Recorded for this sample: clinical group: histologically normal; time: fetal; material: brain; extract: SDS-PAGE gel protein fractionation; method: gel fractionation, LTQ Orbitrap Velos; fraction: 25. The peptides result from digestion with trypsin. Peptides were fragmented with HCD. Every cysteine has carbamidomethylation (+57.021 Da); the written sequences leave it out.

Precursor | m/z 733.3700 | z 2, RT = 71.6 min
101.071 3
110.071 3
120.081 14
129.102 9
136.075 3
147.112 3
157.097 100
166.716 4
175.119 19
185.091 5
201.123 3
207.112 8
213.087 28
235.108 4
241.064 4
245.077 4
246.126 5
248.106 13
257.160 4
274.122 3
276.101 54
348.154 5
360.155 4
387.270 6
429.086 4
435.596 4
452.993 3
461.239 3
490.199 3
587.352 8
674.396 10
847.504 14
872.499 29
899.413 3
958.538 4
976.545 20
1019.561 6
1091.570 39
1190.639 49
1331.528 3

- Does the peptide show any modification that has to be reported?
  Yes. What should be reported: carbamylation on the N-terminus.

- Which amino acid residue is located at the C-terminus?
  Arginine (R).

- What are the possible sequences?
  {"(+43.01)-TMVDELFAEIVR": "99%"}

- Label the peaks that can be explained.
  b2 at 276.101 | y10 at 1190.639 | y9 at 1091.570 | y8 at 976.545 | y1 at 175.119 | y7 at 847.504 | imm(F) at 120.081 | a2 at 248.106 | y5 at 587.352 | y3 at 387.270 | int FAE at 348.154 | y2-NH3 at 257.160 | y8-H2O at 958.538 | int DE at 245.077 | int ELFA at 461.239 | b4 at 490.199

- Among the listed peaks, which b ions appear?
  b2 and b4.

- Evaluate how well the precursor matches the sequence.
  The calculated value is m/z 733.3714, and the resulting error is -1.9 ppm.

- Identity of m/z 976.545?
  m/z 976.545 is assigned as y8, that is, the last 8 residues (ELFAEIVR), charge 1+.

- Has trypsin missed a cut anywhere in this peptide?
  No site was missed.